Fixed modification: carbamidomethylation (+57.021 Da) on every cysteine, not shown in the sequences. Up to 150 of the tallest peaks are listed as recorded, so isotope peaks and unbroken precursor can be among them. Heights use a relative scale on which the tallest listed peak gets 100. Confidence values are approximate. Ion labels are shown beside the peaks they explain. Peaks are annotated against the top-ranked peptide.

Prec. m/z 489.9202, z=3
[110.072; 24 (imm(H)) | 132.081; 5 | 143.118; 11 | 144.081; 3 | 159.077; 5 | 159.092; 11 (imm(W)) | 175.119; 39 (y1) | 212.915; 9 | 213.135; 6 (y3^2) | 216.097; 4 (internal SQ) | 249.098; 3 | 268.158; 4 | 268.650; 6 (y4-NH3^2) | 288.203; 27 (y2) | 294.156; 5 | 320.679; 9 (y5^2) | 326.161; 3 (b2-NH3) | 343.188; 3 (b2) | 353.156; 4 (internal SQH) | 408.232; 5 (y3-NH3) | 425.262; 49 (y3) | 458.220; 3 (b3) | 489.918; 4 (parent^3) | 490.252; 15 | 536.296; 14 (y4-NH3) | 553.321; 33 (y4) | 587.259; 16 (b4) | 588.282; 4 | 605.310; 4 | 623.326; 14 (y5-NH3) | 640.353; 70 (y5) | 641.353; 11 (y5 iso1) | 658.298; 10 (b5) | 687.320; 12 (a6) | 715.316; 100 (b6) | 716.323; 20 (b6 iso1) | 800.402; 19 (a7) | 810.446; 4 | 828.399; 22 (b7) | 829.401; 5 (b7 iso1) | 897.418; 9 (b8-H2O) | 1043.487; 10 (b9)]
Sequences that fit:
#1 WRDEAGLSQHLR [almost certain, 98%]
Modified residues: none
Calculated monoisotopic mass: 1466.7379 Da
Error: +0.6 ppm
Matched intensity: 89%
Observed mass: 1466.739 Da

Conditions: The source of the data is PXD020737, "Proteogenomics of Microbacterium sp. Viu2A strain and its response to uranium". Source organism: Microbacterium sp. Experimental condition: strain: Viu2A. Peptides were produced with trypsin as the protease. Acquired on Q Exactive HF.